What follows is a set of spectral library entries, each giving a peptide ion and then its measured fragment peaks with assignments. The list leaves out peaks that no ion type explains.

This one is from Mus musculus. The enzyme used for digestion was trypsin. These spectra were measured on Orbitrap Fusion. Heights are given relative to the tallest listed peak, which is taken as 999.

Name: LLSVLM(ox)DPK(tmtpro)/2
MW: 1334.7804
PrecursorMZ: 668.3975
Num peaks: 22
159.113 96 internal SV-CO
187.108 85 internal SV
199.181 144 a2+
201.124 27 internal LS
227.176 252 b2+
261.127 75 internal LM(ox)
263.070 73 internal M(ox)D
282.182 77 internal LSV-H2O
296.198 304 b3-H2O+
300.193 71 internal LSV
305.215 47 intact tag
314.208 121 b3+
376.155 68 internal LM(ox)D
395.266 52 b4-H2O+
413.277 20 b4+
451.321 161 y1+
548.375 999 y2+
663.402 123 y3+
746.438 73 y4-CH4SO+
810.437 44 y4+
859.524 56 y5-CH4SO+
923.524 29 y5+
How sure: high, 99%